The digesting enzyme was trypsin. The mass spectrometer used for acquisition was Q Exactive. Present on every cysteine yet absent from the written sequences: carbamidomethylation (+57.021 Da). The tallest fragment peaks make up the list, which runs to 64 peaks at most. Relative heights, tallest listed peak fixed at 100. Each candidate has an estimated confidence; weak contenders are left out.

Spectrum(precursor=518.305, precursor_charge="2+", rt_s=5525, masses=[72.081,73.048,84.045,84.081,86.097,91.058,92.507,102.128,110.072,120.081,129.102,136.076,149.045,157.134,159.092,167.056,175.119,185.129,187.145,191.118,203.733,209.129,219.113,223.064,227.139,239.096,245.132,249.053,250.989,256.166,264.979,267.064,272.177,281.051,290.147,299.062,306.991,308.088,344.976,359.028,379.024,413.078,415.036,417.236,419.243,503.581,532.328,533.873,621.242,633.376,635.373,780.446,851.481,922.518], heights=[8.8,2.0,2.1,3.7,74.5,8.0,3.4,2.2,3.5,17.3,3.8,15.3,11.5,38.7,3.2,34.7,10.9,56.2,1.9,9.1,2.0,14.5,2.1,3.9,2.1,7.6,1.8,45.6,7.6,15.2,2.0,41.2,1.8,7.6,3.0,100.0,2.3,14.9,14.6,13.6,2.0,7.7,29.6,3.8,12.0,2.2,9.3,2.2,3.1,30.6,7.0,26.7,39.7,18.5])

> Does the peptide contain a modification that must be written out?
No, there is none to report.

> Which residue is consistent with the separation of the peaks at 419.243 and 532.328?
The residue mass of leucine or isoleucine (L/I) is 113.084, which matches the gap of 113.085.

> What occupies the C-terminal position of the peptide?
Arginine, R.

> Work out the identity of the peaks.
175.119: y1 +R | 419.243: y3 +LM | 532.328: y4 +I | 633.376: y5 +T | 780.446: y6 +F | 851.481: y7 +A | 922.518: y8 +A | 185.129: b2 +LA | 256.166: b3 +A | 417.236: y7-18^2 | 157.134: a2 | 191.118: internal-AF-28 | 219.113: internal-AF | 245.132: internal-LM | 86.097: immonium L/I | 120.081: immonium F

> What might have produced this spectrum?
LAAFTILMR
Estimated probability: 0.99

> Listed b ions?
b2 and b3.